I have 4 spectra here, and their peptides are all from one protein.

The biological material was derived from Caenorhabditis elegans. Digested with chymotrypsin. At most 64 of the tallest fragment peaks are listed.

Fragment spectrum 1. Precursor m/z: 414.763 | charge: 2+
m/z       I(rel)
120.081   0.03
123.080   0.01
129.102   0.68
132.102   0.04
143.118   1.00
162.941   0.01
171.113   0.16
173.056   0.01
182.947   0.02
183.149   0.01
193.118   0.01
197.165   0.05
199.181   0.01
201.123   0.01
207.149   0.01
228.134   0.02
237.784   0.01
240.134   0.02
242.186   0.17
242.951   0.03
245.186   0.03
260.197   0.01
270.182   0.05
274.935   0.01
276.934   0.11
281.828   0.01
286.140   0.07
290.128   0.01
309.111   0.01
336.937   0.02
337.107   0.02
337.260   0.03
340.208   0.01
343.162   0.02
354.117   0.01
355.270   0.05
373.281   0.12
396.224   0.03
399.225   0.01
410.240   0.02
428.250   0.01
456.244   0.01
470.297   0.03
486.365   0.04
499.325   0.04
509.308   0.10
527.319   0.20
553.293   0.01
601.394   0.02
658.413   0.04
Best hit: GLGDIKLL, probability 98%
Ion assignments:
y1 132.102
a2 143.118
b2 171.113
internal-GD 173.056
b3 228.134
internal-IK 242.186
y2 245.186
internal-LGD 286.140
b7-H2O 2+ 340.208
b4 343.162
y3-H2O 355.270
y3 373.281
internal-LGDI 399.225
a5 428.250
b5 456.244
internal-DIKL 470.297
y4 486.365
y5 601.394
y6 658.413

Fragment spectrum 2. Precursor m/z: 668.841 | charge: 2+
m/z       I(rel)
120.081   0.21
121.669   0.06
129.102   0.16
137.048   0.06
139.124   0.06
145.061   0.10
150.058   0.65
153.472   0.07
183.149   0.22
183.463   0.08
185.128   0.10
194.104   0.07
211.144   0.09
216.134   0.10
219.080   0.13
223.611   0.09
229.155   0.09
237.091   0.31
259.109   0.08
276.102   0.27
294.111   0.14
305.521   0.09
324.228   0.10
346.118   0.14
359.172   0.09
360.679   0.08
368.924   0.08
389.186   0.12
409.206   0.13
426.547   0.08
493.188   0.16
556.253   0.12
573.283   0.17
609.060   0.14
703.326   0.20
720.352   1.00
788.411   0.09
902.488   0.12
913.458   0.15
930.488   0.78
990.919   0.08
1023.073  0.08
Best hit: KVC(cam)ANFPILGSM, probability 99%
Ion assignments:
immonium F 120.081
internal-GS 145.061
y1 150.058
b2-NH3 211.144
y2-H2O 219.080
y2 237.091
y3-H2O 276.102
y3 294.111
internal-PIL 324.228
internal-C(cam)AN 346.118
internal-NFP 359.172
b6 2+ 360.679
y4-H2O 389.186
b7 2+ 409.206
internal-C(cam)ANF 493.188
b5-NH3 556.253
b5 573.283
b6-NH3 703.326
b6 720.352
a8 902.488
b8-NH3 913.458
b8 930.488

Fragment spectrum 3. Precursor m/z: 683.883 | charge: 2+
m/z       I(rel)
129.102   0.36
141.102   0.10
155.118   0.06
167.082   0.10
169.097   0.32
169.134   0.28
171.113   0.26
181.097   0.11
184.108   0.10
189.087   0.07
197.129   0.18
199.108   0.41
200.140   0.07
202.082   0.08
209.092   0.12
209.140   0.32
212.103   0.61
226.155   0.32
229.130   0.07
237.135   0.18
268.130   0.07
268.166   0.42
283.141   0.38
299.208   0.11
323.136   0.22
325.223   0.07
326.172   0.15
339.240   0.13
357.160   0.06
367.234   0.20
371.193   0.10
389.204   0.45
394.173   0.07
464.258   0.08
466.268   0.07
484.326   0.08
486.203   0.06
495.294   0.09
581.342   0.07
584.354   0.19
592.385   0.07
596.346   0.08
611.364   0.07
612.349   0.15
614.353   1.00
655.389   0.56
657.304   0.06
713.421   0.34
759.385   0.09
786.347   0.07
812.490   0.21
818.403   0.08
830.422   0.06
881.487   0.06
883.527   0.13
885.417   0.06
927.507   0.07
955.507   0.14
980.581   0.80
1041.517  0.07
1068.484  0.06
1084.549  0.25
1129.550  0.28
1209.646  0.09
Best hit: STPTPAVVPKPATT, probability 99%
Ion assignments:
b2 189.087
b3-H2O 268.130
internal-PAV 268.166
internal-VPK 325.223
internal-PAVV 367.234
y4-H2O 371.193
y4 389.204
internal-PTPAV 466.268
internal-PKPAT 495.294
internal-PAVVPK 592.385
y6-H2O 596.346
y6 614.353
y7 713.421
y8 812.490
y9 883.527
y10 980.581

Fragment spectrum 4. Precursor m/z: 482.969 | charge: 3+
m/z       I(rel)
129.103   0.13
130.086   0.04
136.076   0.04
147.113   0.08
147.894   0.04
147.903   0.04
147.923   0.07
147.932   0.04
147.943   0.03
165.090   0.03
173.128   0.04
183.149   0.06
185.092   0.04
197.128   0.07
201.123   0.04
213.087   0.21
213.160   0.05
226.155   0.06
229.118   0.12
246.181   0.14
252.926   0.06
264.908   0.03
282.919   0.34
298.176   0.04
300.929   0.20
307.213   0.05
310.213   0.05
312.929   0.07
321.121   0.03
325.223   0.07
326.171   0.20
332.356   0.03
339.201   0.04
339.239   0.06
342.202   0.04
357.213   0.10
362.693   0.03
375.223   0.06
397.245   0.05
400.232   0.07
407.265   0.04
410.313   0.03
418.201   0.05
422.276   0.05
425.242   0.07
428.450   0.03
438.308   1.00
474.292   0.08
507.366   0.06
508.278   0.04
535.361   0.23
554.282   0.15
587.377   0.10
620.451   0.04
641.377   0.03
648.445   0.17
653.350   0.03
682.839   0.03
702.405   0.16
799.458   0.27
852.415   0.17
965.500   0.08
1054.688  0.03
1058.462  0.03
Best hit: KPVIPLPDLVEVK, probability 99%
Ion assignments:
y1-H2O 129.103
y1-NH3 130.086
y1 147.113
internal-PD-CO 185.092
internal-PV 197.128
internal-DL-CO 201.123
internal-PD 213.087
internal-VI 213.160
b2 226.155
internal-DL 229.118
y2 246.181
b3-H2O 307.213
internal-PVI 310.213
b3 325.223
internal-LPD 326.171
internal-LVE 342.202
y3-H2O 357.213
y3 375.223
y7 2+ 400.232
internal-PVIP 407.265
a4 410.313
internal-PDLV 425.242
b4 438.308
y4 474.292
a5 507.366
b5 535.361
internal-PDLVE 554.282
y5 587.377
a6 620.451
b6 648.445
internal-PDLVEV 653.350
y6 702.405
y7 799.458

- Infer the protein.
  Nuclear Pore complex Protein (npp-9, Q86G90).

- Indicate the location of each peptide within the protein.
  STPTPAVVPKPATT (195-208), KPVIPLPDLVEVK (256-268), KVCANFPILGSM (348-359), GLGDIKLL (793-800).

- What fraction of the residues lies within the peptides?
  47 out of 884 residues (5%).